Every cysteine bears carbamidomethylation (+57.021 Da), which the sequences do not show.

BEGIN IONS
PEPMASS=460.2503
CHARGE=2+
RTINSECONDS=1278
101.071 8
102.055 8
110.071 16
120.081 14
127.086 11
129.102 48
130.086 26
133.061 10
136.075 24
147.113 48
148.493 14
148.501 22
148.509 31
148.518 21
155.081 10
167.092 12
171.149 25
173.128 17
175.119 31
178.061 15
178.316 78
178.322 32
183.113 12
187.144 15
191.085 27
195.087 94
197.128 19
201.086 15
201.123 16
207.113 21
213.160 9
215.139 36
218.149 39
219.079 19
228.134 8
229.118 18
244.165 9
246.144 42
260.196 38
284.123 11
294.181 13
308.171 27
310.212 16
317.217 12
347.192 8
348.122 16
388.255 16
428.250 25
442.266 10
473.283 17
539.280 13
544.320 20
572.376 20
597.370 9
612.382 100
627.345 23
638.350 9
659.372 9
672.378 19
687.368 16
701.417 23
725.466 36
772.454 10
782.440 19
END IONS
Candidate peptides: {"M[Oxidation]AELAAVAK": 0.99}
Calculated mass: 918.4845 Da; Order taken from the database: L4-A5
Fragment ions:
immonium E: 102.055
y1-H2O: 129.102
y1-NH3: 130.086
y1: 147.113
b2-CH4SO: 155.081
a2: 191.085
y2-NH3: 201.123
y2: 218.149
b2: 219.079
b3-CH4SO: 284.123
y3: 317.217
b3: 348.122
y4: 388.255
prec-CH4SO++: 428.250
y5-NH3: 442.266
b6-CH4SO: 539.280
y6: 572.376
b7-CH4SO: 638.350
y7: 701.417
y8: 772.454

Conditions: Conditions of this sample: organism: Homo sapiens; method: Orbitrap Fusion Lumos, trypsin digest, EThcD. Protease: trypsin. The data were collected using HCD fragmentation.